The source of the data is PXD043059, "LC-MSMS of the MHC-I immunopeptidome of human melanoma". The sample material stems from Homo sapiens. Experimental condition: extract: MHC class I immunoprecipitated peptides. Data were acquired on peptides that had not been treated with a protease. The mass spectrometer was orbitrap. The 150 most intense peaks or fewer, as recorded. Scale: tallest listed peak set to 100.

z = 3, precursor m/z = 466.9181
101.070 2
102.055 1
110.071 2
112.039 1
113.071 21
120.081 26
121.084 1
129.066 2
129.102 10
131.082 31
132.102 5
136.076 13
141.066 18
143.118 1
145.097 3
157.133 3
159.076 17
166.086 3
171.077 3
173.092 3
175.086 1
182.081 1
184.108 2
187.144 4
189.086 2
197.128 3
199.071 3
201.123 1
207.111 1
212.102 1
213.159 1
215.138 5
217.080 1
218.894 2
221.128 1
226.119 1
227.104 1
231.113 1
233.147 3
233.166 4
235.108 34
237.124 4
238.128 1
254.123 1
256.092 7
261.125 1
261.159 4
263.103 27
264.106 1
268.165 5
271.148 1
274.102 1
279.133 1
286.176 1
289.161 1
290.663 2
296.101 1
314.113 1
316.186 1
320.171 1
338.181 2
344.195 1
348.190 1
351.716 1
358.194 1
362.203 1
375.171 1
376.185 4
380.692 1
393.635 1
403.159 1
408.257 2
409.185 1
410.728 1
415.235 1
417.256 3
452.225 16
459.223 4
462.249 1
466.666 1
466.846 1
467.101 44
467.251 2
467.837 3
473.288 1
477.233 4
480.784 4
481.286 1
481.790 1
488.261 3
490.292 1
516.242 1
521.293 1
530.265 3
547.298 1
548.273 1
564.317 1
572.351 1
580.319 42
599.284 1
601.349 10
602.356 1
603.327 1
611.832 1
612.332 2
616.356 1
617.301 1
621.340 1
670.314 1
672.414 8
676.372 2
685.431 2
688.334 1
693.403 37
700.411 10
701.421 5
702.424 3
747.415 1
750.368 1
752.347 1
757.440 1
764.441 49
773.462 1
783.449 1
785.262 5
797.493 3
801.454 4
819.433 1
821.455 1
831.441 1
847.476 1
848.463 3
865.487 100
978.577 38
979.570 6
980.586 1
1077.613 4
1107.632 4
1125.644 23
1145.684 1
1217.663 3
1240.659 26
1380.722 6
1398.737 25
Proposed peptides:
1. GTDFLTAIKNRY	0.99
Modified residues: none
Theoretical neutral mass: 1397.7303 Da
Precursor error: +1.5 ppm
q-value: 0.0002
From protein: Tubulin-specific chaperone E (TBCE, Q15813)
Protein's organism: Homo sapiens
Observed mass: 1397.732 Da
Residues whose order the peaks leave open: G1-T2
Peaks accounted for: y1 at 182.081, y2 at 338.181, y3 at 452.225, y4 at 580.319, y4(2+) at 290.663, y5 at 693.403, y6 at 764.441, y7 at 865.487, y8 at 978.577, y9 at 1125.644, y10 at 1240.659, b2 at 159.076, b3 at 274.102, b11 at 1217.663, y2-H2O at 320.171, y5-NH3 at 676.372, y6-NH3 at 747.415, y7-H2O at 847.476, y7-NH3 at 848.463, y8-H2O(2+) at 480.784, y9-H2O at 1107.632, y10-H2O(2+) at 611.832, b2-H2O at 141.066, b3-H2O at 256.092, b4-H2O at 403.159, b5-H2O at 516.242, b7-H2O at 688.334, a2 at 131.082, prec at 1398.737, internal TA-CO at 145.097, internal TA at 173.092, internal LT-CO at 187.144, internal TD-CO at 189.086, internal LT-H2O at 197.128, internal TD-H2O at 199.071, internal LT at 215.138, internal TD at 217.080, internal FL-CO at 233.166, internal DF-CO at 235.108, internal FL at 261.159, internal DF at 263.103, internal LTA-H2O at 268.165, internal LTA at 286.176, internal DFL at 376.185, internal TDFL at 477.233, immonium F at 120.081, immonium Y at 136.076, immonium F iso1 at 121.084, internal DF iso1 at 264.106, y8-H2O(2+) iso1 at 481.286